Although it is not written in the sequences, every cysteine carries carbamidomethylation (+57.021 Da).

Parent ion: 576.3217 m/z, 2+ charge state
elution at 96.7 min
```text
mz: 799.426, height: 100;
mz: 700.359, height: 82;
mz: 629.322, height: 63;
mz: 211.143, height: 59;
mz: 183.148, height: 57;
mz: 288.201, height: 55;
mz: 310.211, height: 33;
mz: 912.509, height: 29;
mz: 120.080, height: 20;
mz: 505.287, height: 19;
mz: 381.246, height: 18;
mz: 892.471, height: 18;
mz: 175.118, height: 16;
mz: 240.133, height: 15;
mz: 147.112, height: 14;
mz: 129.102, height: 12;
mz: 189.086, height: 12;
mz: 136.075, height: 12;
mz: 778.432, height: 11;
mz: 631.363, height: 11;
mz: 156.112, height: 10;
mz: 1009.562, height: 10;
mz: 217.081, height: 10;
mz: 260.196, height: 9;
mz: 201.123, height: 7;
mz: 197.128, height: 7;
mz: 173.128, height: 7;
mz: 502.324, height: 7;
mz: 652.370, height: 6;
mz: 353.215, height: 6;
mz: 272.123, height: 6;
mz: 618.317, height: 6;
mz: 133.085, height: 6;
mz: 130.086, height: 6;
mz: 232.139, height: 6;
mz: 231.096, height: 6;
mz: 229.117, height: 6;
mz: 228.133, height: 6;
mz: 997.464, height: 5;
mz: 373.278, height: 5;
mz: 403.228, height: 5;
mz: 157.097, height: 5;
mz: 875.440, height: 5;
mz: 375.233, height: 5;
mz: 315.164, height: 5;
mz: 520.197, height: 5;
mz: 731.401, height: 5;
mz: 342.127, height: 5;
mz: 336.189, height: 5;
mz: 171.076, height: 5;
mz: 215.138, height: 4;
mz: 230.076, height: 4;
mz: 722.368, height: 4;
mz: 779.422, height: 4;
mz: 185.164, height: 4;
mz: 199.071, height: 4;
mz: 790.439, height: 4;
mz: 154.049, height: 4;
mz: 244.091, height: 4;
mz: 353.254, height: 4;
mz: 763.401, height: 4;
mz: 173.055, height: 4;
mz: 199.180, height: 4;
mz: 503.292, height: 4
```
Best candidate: [Carbamyl]-VPLVAPEDLR
Confidence in the match: very strong
Modifications: carbamylation on the N-terminus; Formula: C51H86N14O16; Precursor mass error: -5.0 ppm; Source protein: Protein arginine N-methyltransferase 5 (PRMT5, O14744); Position in protein: 155-164; Protein's organism: Homo sapiens; Measured neutral mass: 1150.629 Da
Ion assignments: 799.426 y7 | 700.359 y6 | 629.322 y5 | 211.143 PL internal | 183.148 PL-28 internal | 288.201 y2 | 310.211 PLV internal | 912.509 y8 | 505.287 y9^2 | 381.246 PLVA internal | 175.118 y1 | 240.133 b2 | 1009.562 y9 | 201.123 DL-28 internal | 353.215 b3 | 229.117 DL internal | 403.228 y3 | 315.164 y5^2 | 731.401 b7-18 | 342.127 PED internal

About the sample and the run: The sample was obtained from Homo sapiens. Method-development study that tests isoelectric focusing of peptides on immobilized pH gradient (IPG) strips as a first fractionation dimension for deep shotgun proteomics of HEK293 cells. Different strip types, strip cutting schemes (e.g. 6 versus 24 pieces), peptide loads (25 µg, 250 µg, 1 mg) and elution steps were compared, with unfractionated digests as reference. Conditions of this sample: run type: fraction series; strain: HEK293; material: cells; dose: 1 mg peptide; fraction: 01. Proteolysis was carried out with trypsin. Fragmentation was carried out by HCD.